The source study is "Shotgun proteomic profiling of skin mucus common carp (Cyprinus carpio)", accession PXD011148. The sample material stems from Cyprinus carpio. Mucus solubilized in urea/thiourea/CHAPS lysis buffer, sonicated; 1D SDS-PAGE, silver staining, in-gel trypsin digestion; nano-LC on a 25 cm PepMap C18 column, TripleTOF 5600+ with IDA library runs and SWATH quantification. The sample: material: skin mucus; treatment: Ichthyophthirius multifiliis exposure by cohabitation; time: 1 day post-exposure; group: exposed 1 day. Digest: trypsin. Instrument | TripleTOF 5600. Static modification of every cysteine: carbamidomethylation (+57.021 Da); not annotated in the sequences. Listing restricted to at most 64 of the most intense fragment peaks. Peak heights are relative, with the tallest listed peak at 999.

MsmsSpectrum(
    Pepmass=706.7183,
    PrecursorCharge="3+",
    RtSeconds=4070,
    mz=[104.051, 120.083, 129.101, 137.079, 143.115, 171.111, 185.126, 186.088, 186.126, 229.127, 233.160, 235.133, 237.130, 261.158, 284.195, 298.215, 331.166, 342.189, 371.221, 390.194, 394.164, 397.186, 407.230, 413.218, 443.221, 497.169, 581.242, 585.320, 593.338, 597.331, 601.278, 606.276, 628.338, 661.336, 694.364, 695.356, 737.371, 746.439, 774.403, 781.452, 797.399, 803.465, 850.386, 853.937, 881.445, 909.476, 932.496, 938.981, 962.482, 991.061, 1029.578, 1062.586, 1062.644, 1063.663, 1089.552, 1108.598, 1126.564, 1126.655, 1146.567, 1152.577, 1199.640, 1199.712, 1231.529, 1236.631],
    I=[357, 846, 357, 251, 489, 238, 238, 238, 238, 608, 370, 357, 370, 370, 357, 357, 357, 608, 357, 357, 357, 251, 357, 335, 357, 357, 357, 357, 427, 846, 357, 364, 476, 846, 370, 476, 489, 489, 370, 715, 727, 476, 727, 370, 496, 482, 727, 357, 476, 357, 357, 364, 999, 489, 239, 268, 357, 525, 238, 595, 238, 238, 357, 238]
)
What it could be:
  VAIQLNDTHPALAIPELM[+15.9949]R	highly likely
Formula: C93H156N26O28S
Monoisotopic mass: 2117.1303 Da
Error: +1.3 ppm
Intensity explained: 25%
Cleavages seen: 7 of 18
Observed mass: 2117.133 Da
Residues the ladder does not order: V1-A2, N6-P10, A11-A13, P15-R19
Peaks accounted for: 661.336: y5, 331.166: y5++, 774.403: y6, 1029.578: y9, 797.399: y14++, 853.937: y15++, 171.111: b2, 284.195: b3, 1089.552: b10, 597.331: y5-CH4SO, 1108.598: y10-H2O, 737.371: b7-NH3, 628.338: b12-H2O++, 143.115: a2, 104.051: immonium M